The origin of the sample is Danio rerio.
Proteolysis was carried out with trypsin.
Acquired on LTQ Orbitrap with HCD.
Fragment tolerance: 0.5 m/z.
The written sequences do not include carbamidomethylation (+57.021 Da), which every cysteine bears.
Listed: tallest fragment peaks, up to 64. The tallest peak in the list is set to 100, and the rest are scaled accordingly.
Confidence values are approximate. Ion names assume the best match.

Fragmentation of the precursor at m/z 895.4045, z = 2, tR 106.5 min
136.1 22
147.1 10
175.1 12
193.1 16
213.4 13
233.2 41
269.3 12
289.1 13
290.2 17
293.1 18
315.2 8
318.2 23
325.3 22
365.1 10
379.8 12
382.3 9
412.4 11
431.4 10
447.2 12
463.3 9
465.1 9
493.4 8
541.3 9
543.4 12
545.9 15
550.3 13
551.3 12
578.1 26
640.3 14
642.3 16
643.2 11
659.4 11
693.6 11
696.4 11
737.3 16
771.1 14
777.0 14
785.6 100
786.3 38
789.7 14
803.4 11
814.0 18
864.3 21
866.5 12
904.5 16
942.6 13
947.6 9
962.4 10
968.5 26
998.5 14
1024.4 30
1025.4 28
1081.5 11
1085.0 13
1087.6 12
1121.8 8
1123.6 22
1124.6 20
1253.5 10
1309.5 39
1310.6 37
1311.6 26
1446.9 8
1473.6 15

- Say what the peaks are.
  175.1 y1, 550.3 y4, 864.3 y6, 1024.4 y7, 1123.6 y8, 1309.5 y10, 785.6 y12++, 318.2 b3, 463.3 b4-H2O, 193.1 a2, 290.2 y2 or a3, 136.1 imm(Y), 1310.6 y10 13C

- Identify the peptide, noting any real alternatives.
  GYPYGEVCQWFIDR
Assignment confidence: 0.99

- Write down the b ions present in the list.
  b3.

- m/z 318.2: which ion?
  For m/z 318.2, the assignment is b3: the first 3 residues (GYP), charge 1+.

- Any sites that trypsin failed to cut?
  It has none.